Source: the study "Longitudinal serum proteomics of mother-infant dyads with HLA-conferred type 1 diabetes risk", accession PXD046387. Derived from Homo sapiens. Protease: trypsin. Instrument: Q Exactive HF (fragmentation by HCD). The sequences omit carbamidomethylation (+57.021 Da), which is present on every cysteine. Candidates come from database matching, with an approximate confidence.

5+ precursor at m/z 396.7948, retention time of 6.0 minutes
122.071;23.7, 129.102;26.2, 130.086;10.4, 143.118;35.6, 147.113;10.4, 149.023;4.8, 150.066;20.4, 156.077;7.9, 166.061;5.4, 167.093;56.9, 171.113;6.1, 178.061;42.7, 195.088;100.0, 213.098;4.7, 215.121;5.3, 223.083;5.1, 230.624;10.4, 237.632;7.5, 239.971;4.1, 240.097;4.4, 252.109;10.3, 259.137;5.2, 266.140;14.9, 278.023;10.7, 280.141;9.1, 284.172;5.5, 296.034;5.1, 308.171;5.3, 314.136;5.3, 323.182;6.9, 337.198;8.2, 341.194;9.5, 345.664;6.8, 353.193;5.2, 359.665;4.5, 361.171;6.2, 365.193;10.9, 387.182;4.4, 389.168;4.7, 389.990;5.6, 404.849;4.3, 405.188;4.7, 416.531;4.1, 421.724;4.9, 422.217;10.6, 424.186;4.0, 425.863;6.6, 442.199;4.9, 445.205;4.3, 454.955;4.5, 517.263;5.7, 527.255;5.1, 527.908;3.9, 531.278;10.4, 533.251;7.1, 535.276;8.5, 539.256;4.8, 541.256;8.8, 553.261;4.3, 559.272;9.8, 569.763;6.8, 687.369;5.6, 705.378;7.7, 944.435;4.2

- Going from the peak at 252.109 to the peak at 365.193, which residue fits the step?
  For a gap of 113.084, the match is leucine or isoleucine (L/I), with residue mass 113.084.

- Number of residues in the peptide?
  It contains 19 residues.

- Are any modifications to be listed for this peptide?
  No modifications to list.

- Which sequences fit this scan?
  GHGLGHGHEQQHGLGHGHK
Conf.: 0.99

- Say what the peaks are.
  129.102 (y1-H2O) | 130.086 (y1-NH3) | 143.118 (int GL-CO) | 147.113 (y1) | 167.093 (a2) | 171.113 (int GL) | 195.088 (b2) | 252.109 (b3) | 280.141 (b6++) | 284.172 (y2) | 308.171 (int HGL) | 323.182 (y3-H2O) | 337.198 (a4) | 341.194 (y3) | 353.193 (y7++) | 365.193 (b4) | 389.168 (int GHGH) | 421.724 (y8++) | 422.217 (b5) | 425.863 (b12+++) | 531.278 (a6) | 535.276 (y5) | 539.256 (y15+++) | 541.256 (b6-H2O) | 559.272 (b6) | 569.763 (b11++) | 705.378 (y7)